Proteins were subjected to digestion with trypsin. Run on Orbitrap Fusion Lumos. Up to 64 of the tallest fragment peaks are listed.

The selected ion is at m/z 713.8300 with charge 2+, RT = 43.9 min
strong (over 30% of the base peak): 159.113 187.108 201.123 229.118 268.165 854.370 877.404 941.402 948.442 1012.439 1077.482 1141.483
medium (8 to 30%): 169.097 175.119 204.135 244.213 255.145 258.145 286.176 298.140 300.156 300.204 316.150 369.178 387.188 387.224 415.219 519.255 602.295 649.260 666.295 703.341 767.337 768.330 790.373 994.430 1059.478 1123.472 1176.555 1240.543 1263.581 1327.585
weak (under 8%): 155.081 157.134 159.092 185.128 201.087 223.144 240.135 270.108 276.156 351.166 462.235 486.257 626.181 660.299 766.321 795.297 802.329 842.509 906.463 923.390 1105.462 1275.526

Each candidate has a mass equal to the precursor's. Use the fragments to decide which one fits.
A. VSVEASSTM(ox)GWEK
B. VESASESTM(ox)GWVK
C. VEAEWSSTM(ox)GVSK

VSVEASSTM(ox)GWEK, listed as A. Ion matches (b and y): 15 for A, 4 for B and 3 for C.

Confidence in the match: firm, 99%
Ion assignments:
276.16,y2
462.24,y3
519.26,y4
666.30,y5
767.34,y6
854.37,y7
941.40,y8
1012.44,y9
1141.48,y10
1240.54,y11
1327.59,y12
187.11,b2
286.18,b3
415.22,b4
486.26,b5
258.15,y2-H2O
602.30,y5-CH4SO
649.26,y5-NH3
703.34,y6-CH4SO
790.37,y7-CH4SO
877.40,y8-CH4SO
923.39,y8-H2O
948.44,y9-CH4SO
994.43,y9-H2O
1077.48,y10-CH4SO
1123.47,y10-H2O
1176.56,y11-CH4SO
1263.58,y12-CH4SO
169.10,b2-H2O
268.17,b3-H2O
159.11,a2
387.22,a4
201.09,int EA
201.12,int VE-CO
229.12,int VE
298.14,int SVE-H2O
300.16,int VEA
316.15,int SVE
387.19,int SVEA
159.09,imm. W